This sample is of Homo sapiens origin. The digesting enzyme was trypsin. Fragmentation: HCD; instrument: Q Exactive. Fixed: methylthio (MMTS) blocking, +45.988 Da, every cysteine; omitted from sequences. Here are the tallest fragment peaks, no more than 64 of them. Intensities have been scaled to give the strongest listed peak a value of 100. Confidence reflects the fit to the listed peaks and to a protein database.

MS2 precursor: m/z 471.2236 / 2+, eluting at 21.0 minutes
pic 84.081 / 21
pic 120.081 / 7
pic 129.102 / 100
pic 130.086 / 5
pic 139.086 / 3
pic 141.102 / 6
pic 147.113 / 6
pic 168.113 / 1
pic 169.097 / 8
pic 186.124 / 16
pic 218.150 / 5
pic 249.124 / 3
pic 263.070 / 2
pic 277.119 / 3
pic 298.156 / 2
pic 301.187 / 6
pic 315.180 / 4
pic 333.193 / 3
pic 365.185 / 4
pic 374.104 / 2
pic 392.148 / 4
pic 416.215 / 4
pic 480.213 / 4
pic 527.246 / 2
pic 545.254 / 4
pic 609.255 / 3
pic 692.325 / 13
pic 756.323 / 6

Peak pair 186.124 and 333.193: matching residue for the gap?
Gap 147.069: phenylalanine (F), residue mass 147.068.

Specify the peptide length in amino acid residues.
Peptide length = 8 residues.

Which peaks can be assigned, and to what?
* 84.081 = imm. K-NH3
* 120.081 = imm. F
* 129.102 = y1-H2O
* 130.086 = y1-NH3
* 147.113 = y1
* 168.113 = b2-H2O
* 169.097 = b2-NH3
* 186.124 = b2
* 218.150 = y2
* 301.187 = y3-CH4SO
* 315.180 = b3-H2O
* 333.193 = b3
* 365.185 = y3
* 392.148 = internal FED
* 416.215 = y4-CH4SO
* 480.213 = y4
* 545.254 = y5-CH4SO
* 609.255 = y5
* 692.325 = y6-CH4SO
* 756.323 = y6

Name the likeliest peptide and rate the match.
GKFEDM[Oxidation]AK - 0.99

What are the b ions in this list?
b2 and b3.